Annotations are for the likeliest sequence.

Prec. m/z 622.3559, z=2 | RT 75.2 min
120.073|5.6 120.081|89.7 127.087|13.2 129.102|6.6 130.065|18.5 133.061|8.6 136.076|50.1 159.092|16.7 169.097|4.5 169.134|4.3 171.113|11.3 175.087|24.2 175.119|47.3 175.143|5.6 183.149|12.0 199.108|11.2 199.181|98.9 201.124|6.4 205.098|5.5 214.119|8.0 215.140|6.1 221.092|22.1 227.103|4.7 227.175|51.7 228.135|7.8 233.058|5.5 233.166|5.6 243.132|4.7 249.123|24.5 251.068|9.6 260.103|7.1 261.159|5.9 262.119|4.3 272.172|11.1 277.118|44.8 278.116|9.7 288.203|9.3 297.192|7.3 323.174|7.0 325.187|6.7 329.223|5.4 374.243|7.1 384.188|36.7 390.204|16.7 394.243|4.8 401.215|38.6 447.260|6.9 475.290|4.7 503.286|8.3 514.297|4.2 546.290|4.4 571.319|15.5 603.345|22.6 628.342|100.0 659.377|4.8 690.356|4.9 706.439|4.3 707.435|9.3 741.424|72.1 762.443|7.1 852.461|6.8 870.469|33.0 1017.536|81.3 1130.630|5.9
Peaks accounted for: y1 at 175.119; y3 at 401.215; y4 at 514.297; y5 at 571.319; y6 at 628.342; y7 at 741.424; y8 at 870.469; y9 at 1017.536; y10 at 1130.630; b2 at 227.175; b3 at 374.243; b4 at 503.286; y3-NH3 at 384.188; y8-H2O at 852.461; a2 at 199.181; a4 at 475.290; internal LG at 171.113; internal PE-CO at 199.108; internal EL-CO at 215.140; internal PE at 227.103; internal LGG at 228.135; internal IF-CO at 233.166; internal EL at 243.132; internal FE-CO at 249.123; internal IF at 261.159; internal FE at 277.118; internal GGIP at 325.187; internal IFE at 390.204; Imm-F at 120.081
Peptide candidates:
#1 LIFELGGIPER (prob. 0.99)
Mods: none
Precursor error: +0.0 ppm
Share of listed intensity explained: 70%
Bonds covered: 9 of 10
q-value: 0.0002
Source protein: Elongation factor 1 alpha long form (PTSG_02256, F2U1N5)
Protein positions: 27-37

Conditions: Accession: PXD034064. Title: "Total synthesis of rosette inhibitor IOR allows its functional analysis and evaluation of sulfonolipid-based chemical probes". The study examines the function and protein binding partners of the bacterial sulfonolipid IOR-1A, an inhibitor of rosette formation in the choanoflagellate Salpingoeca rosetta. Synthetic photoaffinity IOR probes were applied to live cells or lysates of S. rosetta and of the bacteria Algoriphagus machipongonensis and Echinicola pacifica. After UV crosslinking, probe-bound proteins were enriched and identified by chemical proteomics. The protein sample was treated with trypsin for digestion.